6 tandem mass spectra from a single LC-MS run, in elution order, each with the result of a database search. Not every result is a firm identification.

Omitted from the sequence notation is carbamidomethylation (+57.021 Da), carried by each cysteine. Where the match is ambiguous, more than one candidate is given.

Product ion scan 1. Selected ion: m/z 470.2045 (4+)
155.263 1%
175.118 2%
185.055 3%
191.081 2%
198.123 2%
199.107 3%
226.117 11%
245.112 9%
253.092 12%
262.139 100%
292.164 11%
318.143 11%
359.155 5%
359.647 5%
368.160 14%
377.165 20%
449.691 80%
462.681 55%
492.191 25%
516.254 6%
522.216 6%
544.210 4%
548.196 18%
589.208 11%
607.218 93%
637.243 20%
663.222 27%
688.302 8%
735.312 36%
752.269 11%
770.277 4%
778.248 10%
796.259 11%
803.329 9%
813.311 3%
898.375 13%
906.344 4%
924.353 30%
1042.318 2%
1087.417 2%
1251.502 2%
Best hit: unidentified
Measured neutral mass: 1876.789 Da

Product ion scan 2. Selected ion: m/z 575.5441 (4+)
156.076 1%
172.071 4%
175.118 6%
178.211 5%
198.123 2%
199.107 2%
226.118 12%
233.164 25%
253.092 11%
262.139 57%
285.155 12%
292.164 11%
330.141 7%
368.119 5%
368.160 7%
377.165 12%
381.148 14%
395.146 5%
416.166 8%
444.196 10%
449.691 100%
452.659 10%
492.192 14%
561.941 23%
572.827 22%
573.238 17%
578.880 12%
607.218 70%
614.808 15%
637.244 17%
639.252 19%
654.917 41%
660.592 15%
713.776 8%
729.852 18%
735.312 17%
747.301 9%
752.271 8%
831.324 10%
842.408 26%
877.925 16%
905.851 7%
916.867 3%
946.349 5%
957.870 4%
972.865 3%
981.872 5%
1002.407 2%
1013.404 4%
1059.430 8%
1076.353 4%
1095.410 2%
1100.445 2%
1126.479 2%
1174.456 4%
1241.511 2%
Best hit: FLNGIAPQTENSSSGPDRPRR
Chance of being right: 0.85
Alternative assignments: something unlisted - 0.15
Chemical formula: C96H155N33O33; Error: +0.3 ppm; Matched intensity: 17%; Measured neutral mass: 2298.147 Da
Annotated peaks: 175.118 = y1; 233.164 = a2; 561.941 = y15^3; 614.808 = y11^2; 729.852 = y13^2; 842.408 = y15^2; 877.925 = y16^2

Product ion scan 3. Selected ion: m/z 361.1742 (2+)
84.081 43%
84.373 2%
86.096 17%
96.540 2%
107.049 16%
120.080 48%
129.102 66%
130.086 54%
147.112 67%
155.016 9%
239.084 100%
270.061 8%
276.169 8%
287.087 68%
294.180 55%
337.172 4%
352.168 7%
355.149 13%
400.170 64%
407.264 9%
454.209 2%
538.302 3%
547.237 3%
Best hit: unknown
Measured neutral mass: 720.334 Da

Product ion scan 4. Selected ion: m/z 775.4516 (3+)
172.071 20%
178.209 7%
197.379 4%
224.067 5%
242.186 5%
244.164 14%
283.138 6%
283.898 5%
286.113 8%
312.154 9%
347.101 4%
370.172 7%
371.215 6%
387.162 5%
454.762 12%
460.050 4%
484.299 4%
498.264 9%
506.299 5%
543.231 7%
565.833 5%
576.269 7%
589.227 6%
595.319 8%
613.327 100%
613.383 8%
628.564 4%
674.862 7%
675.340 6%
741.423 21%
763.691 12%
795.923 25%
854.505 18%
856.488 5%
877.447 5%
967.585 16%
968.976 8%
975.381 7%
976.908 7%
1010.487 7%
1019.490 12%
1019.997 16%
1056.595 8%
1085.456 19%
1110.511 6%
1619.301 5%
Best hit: unidentified
Measured neutral mass: 2323.333 Da

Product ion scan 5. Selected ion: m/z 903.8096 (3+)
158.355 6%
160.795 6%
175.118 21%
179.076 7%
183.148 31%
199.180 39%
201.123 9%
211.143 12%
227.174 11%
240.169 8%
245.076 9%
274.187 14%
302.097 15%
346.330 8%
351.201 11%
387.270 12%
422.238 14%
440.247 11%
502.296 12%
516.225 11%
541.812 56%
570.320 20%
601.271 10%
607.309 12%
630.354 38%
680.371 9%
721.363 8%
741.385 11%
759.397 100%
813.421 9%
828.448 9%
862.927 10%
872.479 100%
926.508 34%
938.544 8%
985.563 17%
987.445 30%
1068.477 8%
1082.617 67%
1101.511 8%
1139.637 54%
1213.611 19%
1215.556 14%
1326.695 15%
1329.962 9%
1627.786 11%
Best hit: not identified
Measured neutral mass: 2708.407 Da

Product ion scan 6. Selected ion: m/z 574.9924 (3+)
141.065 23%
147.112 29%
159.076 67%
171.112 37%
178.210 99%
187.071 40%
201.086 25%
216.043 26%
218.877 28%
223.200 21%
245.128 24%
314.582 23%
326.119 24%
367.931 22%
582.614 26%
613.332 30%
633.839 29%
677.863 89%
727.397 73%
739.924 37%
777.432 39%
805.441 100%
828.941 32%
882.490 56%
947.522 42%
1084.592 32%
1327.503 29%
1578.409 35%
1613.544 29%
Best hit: IGVVAQAHAVVENLFR
Chance of being right: 0.90
Chemical formula: C78H127N23O21; Error: -1.3 ppm; Matched intensity: 32%; Measured neutral mass: 1721.955 Da
Annotated peaks: 171.112 = b2; 677.863 = y12^2; 727.397 = y13^2; 805.441 = y15^2; 947.522 = y8; 1084.592 = y9

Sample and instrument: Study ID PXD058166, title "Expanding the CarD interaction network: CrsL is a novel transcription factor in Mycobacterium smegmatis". The biological material was derived from Mycolicibacterium smegmatis. FLAG pull-downs were used to find interaction partners of the essential transcription factor CarD and of ApeB in Mycobacterium smegmatis. Eluates from CarD-FLAG, ApeB-FLAG and untagged wild-type strains were analysed at exponential and stationary growth phase, one run each. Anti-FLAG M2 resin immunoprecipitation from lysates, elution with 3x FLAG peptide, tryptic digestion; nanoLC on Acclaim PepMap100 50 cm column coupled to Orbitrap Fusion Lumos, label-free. Sample details: material: cells; genotype: CarD-FLAG; treatment: anhydrotetracycline induction; dose: 1 ng/mL anhydrotetracycline; time: exponential phase (6 h); medium: Middlebrook 7H9 with 0.2% glycerol and 0.05% Tween 80; extract: anti-FLAG immunoprecipitation eluate. Enzymatic digestion was performed using trypsin. Run on Orbitrap Fusion Lumos, fragmented with HCD.